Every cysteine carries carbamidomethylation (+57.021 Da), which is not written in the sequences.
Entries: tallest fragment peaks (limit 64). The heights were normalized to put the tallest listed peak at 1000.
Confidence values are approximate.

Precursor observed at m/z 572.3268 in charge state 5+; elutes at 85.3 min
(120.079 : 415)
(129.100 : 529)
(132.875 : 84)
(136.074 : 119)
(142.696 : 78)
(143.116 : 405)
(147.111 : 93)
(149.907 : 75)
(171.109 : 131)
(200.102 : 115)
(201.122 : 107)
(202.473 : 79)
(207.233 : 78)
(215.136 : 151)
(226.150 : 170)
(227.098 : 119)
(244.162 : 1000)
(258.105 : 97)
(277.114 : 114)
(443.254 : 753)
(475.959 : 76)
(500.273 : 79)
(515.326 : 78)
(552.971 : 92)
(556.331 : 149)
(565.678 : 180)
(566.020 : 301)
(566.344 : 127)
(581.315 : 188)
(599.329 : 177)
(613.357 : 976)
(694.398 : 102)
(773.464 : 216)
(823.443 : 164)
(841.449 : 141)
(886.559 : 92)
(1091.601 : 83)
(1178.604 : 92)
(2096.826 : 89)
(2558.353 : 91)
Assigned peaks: 147.11 [y1], 244.16 [y2], 443.25 [y4], 556.33 [y5], 613.36 [y6], 599.33 [b5], 841.45 [b7], 129.10 [y1-18], 226.15 [y2-18], 581.32 [b5-18], 694.40 [b6-18], 823.44 [b7-18], 215.14 [a2], 143.12 [internal LG-28], 171.11 [internal LG], 200.10 [internal AQ], 201.12 [internal SL], 227.10 [internal PE], 277.11 [internal FE], 120.08 [immonium F]
Peptide candidates:
  EIKEVIELPIKHPELFESLGIAQPK [very likely]
Precursor mass error: -0.9 ppm
Intensity explained: 73%
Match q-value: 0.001
Observed mass: 2856.598 Da
Residues the ladder does not order: E1-V5, I6-E7, L8-L19, A22-Q23

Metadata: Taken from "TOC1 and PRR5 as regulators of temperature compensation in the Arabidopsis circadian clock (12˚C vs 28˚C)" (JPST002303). Material from Arabidopsis thaliana was analysed. The proteins were cleaved with trypsin. Setup: Orbitrap Exploris 480, HCD.